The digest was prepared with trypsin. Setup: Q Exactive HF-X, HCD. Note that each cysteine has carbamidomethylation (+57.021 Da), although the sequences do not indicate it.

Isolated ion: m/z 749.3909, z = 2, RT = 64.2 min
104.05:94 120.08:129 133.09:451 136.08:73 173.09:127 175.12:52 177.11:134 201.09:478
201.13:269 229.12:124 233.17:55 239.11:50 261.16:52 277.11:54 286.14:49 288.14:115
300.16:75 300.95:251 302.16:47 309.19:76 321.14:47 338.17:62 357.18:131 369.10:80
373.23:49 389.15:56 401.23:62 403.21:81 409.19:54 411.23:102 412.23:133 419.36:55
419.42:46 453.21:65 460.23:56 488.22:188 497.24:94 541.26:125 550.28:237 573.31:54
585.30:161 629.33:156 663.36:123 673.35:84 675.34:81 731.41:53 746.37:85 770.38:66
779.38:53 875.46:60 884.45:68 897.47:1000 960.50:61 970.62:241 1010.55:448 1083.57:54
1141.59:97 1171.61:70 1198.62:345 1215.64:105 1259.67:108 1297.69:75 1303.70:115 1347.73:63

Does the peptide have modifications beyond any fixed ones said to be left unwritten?
Nope.

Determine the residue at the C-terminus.
That is arginine (R).

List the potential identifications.
AEVGMIFSIFNGGR
P(correct): 0.99
Runners-up: nothing close

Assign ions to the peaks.
104.05 (imm. M); 120.08 (imm. F); 173.09 (a2); 175.12 (y1); 201.09 (b2); 201.13 (int SI); 229.12 (int EV); 286.14 (int EVG); 288.14 (int VGM); 300.16 (b3); 302.16 (int GMI); 357.18 (b4); 401.23 (int VGMI); 403.21 (y4); 460.23 (a5); 488.22 (b5); 550.28 (y5); 663.36 (y6); 897.47 (y8); 1010.55 (y9); 1198.62 (y11); 1297.69 (y12)

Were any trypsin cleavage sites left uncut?
None were missed.

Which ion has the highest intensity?
At m/z 897.47 the ion is y8, which denotes the last 8 residues (FSIFNGGR), charge 1+.